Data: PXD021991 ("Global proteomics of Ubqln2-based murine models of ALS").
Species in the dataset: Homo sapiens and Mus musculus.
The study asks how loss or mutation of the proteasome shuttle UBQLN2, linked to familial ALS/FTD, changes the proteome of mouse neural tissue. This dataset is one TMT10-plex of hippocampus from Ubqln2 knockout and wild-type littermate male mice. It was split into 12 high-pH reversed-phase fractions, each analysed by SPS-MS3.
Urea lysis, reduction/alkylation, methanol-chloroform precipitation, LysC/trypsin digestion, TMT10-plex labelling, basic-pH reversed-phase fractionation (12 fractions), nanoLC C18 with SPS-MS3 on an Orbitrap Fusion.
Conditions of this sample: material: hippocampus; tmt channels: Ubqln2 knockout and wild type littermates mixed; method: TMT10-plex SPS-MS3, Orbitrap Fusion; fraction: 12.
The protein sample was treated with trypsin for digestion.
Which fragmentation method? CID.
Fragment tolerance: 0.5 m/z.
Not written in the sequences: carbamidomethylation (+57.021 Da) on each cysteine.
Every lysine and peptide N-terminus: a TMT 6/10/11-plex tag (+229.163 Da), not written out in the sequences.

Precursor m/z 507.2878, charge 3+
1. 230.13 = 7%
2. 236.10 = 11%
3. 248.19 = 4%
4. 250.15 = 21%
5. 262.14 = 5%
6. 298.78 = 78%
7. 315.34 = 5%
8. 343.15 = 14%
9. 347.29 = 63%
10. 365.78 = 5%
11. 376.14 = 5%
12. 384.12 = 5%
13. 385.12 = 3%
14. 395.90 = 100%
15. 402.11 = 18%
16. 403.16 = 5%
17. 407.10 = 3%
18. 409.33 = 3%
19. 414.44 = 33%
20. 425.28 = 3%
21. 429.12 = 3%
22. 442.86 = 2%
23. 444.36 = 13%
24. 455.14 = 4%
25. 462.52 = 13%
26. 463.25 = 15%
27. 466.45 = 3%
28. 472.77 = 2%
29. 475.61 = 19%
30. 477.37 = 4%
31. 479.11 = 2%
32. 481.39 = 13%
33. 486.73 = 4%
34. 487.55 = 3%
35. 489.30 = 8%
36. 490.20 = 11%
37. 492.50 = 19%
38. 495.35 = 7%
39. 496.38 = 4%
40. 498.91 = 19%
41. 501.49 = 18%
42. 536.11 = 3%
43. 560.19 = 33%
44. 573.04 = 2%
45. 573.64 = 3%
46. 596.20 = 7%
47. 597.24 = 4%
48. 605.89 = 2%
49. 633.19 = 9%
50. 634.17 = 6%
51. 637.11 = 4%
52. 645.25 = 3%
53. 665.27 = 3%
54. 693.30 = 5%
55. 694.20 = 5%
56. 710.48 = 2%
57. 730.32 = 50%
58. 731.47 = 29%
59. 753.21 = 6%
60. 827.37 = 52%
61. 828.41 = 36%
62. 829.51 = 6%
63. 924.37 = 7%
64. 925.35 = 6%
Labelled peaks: 536.11 y4, 633.19 y5 +P, 730.32 y6 +P, 365.78 y6(2+), 827.37 y7 +P, 414.44 y7(2+), 924.37 y8 +P, 463.25 y8(2+), 560.19 y10(2+) +PP, 402.11 b2 +AT, 250.15 b3(2+) +P, 596.20 b4 +P, 298.78 b4(2+), 693.30 b5 +P, 347.29 b5(2+), 395.90 b6(2+) +P, 444.36 b7(2+) +P, 492.50 b8(2+) +P, 384.12 b2-H2O, 501.49 parent-H2O(3+), 403.16 b2+i, 731.47 y6+i, 828.41 y7+i
Best match: ATPPPPPPPTYR
Conf.: 99%
Modifications: only the fixed ones | Theoretical neutral mass: 1518.8398 Da | Share of listed intensity explained: 72% | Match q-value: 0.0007